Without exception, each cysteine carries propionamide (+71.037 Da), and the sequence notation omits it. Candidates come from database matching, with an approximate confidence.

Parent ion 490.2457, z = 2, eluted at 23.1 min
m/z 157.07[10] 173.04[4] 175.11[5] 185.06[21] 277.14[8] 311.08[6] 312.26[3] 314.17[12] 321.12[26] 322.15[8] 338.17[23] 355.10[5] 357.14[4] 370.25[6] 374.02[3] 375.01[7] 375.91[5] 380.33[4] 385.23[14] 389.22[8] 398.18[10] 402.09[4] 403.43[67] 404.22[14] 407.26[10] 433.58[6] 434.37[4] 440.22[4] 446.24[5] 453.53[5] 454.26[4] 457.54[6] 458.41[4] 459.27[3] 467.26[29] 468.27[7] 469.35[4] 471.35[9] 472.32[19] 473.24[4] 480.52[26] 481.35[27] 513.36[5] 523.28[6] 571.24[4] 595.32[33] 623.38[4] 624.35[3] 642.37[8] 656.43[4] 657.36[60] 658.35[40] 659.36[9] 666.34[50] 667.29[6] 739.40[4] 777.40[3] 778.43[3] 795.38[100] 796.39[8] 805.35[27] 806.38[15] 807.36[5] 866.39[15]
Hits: {"LAEAQEYR": "high"}
Calculated monoisotopic mass: 978.4771 Da | Mass error: -0.2 ppm | Bond coverage: 7 of 7 | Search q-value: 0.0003 | Protein match: Phage protein (CD630_09050, Q18A99) | Order not fixed by the main ion series: none
Assignments: a2 or y1-H2O 157.07 | y1 175.11 | b2 185.06 | b3 314.17 | y2-NH3 321.12 | y2 338.17 | b4 385.23 | y6++ 398.18 | y3 467.26 | y3 iso1 468.27 | parent-H2O++ 481.35 | b5 513.36 | y4 595.32 | b6 642.37 | y5 666.34 | y5 iso1 667.29 | y6 795.38 | y6 iso1 796.39 | b7 805.35 | b7 iso1 806.38 | y7 866.39

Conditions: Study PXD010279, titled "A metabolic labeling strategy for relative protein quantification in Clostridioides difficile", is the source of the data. Sample species: Clostridioides difficile 630. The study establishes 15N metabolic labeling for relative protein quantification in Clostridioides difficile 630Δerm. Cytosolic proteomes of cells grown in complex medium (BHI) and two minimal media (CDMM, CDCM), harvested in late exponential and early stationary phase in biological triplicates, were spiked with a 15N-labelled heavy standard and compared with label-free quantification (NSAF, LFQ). Cytosolic protein from sonicated cells, 14N sample mixed 1:1 with 15N heavy standard, SDS-PAGE with 10 gel slices, in-gel trypsin digestion, iRT peptides; nanoLC C18 80 min gradient, LTQ Orbitrap Velos Pro, top-20 DDA. The peptides come from proteins digested with trypsin. Peptides were fragmented with CID and the spectra were recorded on LTQ Orbitrap Velos. Fragment tolerance: 0.5 m/z.